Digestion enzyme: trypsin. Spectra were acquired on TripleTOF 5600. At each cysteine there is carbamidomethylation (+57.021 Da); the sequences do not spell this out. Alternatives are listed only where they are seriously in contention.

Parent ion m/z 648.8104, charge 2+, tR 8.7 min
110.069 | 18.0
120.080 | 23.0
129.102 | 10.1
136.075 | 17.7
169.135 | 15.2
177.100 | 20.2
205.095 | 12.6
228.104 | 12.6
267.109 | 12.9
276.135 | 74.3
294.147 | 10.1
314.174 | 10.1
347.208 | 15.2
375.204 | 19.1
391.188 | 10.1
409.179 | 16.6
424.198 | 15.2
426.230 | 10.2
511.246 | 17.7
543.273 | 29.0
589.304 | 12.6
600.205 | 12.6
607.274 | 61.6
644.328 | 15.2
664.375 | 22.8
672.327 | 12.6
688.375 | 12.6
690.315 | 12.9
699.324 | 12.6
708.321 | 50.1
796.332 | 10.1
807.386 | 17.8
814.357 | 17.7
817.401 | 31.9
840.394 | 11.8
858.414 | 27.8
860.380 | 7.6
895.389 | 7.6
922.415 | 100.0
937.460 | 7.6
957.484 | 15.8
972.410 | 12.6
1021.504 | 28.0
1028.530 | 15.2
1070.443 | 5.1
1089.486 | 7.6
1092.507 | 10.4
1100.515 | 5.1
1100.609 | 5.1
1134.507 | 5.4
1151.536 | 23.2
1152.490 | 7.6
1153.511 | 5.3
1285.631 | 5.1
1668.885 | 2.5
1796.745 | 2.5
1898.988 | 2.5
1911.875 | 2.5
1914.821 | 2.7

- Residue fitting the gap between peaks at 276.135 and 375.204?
  A gap of 99.069 fits valine (V), residue mass 99.068.

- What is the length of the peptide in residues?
  A total of 12 residues.

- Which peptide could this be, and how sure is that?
  GFAVDVTPTDM[Oxidation]K (0.99)

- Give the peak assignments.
  immonium F 120.080
y1-H2O 129.102
a2 177.100
b2 205.095
b3 276.135
y2 294.147
a4 347.208
b4 375.204
y3 409.179
y9²⁺ 511.246
y5-CH4SO 543.273
b6 589.304
y5 607.274
y6-CH4SO 644.328
b7-H2O 672.327
y6-H2O 690.315
y6 708.321
y7 807.386
y8-CH4SO 858.414
y8 922.415
y9-CH4SO 957.484
y9 1021.504
y10-CH4SO 1028.530
y10 1092.507

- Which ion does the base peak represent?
  It is y8 at m/z 922.415: the last 8 residues (DVTPTDMK), charge 1+.

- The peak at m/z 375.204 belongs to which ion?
  For m/z 375.204, the assignment is b4: the first 4 residues (GFAV), charge 1+.

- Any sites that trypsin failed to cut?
  There are none.

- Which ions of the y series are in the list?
  y2, y3, y5, y6, y7, y8, y9 and y10.